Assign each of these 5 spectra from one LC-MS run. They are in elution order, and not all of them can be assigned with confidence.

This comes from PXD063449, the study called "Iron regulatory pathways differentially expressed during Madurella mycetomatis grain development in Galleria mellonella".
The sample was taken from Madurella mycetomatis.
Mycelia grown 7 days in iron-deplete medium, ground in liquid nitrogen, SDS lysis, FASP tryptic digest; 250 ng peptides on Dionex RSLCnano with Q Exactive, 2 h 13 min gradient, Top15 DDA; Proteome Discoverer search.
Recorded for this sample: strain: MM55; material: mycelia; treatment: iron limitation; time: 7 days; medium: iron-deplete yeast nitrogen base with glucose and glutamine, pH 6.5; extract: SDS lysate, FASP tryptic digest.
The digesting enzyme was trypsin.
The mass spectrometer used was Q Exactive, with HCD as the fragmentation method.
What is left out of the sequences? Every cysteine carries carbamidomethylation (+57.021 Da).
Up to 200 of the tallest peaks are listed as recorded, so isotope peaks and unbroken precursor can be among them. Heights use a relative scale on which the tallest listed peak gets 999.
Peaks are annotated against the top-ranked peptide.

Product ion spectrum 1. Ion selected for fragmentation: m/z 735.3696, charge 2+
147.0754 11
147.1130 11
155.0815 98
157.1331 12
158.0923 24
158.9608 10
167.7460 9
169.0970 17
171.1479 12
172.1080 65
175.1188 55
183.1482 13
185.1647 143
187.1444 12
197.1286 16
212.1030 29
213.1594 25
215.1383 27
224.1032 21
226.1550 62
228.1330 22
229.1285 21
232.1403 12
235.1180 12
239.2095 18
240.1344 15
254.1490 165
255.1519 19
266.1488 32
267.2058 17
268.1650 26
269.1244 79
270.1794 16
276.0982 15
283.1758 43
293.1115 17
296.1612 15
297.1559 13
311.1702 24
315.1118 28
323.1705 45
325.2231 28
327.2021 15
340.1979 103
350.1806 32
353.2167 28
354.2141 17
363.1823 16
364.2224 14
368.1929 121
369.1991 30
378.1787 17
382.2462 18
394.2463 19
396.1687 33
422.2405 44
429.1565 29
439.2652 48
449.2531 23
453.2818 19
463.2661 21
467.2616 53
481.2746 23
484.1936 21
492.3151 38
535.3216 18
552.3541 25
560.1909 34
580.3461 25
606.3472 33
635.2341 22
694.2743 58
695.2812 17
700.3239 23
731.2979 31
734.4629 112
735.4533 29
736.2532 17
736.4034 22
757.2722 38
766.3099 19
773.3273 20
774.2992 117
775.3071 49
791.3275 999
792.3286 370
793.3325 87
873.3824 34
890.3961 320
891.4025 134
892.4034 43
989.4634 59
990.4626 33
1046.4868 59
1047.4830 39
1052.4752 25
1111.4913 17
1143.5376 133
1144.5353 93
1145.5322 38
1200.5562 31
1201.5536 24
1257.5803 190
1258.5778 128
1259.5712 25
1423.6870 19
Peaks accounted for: y10 (1143.5376), y11 (1200.5562), y12 (1257.5803), b2 (213.1594), b3 (270.1794), b4 (327.2021), a2 (185.1647), y10 isotope (1144.5353), y10 2nd isotope (1145.5322), y11 isotope (1201.5536), y12 isotope (1258.5778), y12 2nd isotope (1259.5712)
Best candidate: LVGGVTNEGEHTRT, speculative

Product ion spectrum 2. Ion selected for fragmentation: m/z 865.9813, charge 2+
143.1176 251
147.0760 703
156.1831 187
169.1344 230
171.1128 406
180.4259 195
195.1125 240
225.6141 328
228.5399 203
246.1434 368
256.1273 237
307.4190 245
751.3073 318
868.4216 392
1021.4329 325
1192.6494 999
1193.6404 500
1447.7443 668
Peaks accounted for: y1 (147.0760), y2 (246.1434), y13 (1192.6494), y16 (1447.7443), b2 (171.1128), a2 (143.1176), internal PSA (256.1273)
Best candidate: GILPSAPGRPAAPAAGTVQ, fair

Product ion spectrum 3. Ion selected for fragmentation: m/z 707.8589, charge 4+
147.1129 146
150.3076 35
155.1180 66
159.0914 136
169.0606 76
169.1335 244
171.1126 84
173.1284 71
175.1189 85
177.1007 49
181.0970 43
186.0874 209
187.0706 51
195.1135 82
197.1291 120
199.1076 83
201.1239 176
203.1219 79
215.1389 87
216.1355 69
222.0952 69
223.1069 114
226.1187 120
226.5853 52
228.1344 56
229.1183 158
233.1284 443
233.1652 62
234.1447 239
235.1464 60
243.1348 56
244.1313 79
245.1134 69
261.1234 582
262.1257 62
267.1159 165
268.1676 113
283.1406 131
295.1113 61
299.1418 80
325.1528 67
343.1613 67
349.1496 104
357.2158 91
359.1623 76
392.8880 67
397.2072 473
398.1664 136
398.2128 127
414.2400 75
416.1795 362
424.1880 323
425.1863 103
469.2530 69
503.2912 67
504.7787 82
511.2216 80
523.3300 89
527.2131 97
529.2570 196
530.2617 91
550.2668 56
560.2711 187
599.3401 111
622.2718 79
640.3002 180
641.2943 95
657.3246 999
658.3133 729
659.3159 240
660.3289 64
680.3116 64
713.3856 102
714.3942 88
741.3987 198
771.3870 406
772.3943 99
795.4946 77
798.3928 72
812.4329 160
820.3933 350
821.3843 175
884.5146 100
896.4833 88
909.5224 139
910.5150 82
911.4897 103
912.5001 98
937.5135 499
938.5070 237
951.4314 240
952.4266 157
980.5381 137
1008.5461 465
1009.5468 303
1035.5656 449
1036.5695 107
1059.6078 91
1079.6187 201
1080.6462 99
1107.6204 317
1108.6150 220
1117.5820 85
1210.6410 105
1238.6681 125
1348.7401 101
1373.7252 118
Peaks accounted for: y1 (147.1129), y2 (234.1447), y3 (397.2072), y3²⁺ (199.1076), y4 (560.2711), y5 (657.3246), y6 (820.3933), y7 (951.4314), b4 (416.1795), b5 (529.2570), b6 (658.3133), b7 (771.3870), y2-H2O (216.1355), b3-H2O (283.1406), b4-H2O (398.1664), b6-H2O (640.3002), b13-NH3 (1373.7252), internal PVA (268.1676), internal KDL (357.2158), internal YPY (424.1880), internal PYYS (511.2216), y2 isotope (235.1464), y3 isotope (398.2128), b5 isotope (530.2617), b6 isotope (659.3159), b7 isotope (772.3943), y7 isotope (952.4266)
Best candidate: GDKDLEIPVAVRPTSEAVMYPYYSK, good
Precursor mass error: -1.3 ppm | Species: Madurella mycetomatis | Residues whose order the peaks leave open: G1-D4, P8-V18

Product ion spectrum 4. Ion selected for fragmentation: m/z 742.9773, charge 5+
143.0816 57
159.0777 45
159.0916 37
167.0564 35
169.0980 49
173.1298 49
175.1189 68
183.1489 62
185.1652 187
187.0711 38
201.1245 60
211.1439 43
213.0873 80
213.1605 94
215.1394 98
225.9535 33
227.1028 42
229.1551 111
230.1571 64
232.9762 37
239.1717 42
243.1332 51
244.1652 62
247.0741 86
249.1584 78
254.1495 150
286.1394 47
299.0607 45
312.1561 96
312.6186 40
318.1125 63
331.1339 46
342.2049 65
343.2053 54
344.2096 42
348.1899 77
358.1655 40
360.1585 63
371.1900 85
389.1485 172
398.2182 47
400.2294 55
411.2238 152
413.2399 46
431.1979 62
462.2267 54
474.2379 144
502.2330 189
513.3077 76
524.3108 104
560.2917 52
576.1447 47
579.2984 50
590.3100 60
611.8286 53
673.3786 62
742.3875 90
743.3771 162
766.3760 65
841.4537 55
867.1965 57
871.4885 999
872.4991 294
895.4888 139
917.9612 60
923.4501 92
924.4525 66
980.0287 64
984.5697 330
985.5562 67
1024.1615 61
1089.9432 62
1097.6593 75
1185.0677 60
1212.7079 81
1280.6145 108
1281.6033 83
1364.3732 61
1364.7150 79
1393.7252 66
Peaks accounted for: y1 (175.1189), y4 (560.2917), y7 (923.4501), y7²⁺ (462.2267), b2 (213.1605), b12 (1280.6145), a2 (185.1652), y7 isotope (924.4525)
Best candidate: IVLEGEADQLPDRTPGDLIFHLVEEPHEHFTR with an M+1 precursor, tentative

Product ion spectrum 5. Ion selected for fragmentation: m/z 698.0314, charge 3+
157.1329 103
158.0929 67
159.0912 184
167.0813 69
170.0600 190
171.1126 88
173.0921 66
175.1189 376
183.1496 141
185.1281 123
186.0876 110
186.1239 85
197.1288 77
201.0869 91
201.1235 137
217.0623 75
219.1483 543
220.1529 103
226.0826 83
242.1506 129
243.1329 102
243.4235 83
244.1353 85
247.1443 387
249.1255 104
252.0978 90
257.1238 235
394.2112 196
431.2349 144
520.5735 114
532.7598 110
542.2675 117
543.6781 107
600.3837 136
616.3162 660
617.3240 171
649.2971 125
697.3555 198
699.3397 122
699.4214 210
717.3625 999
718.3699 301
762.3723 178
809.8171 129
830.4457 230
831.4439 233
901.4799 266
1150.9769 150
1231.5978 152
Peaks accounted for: y1 (175.1189), y4 (431.2349), y6 (616.3162), y7 (717.3625), y8 (830.4457), y9 (901.4799), b2 (247.1443), b3 (394.2112), y1-NH3 (158.0929), y5-NH3 (542.2675), a2 (219.1483), internal AL-CO (157.1329), internal EA-CO (173.0921), internal AL (185.1281), internal GQ (186.0876), internal EA (201.0869), internal LE (243.1329), internal GQA (257.1238), a2 isotope (220.1529), y6 isotope (617.3240), y7 isotope (718.3699), y8 isotope (831.4439)
Best candidate: FVFVGQALEAEALTGQNAAR, good
Precursor mass error: -1.2 ppm | Species: Madurella mycetomatis | Residues whose order the peaks leave open: F1-V2, V4-E11, G15-Q16, N17-A19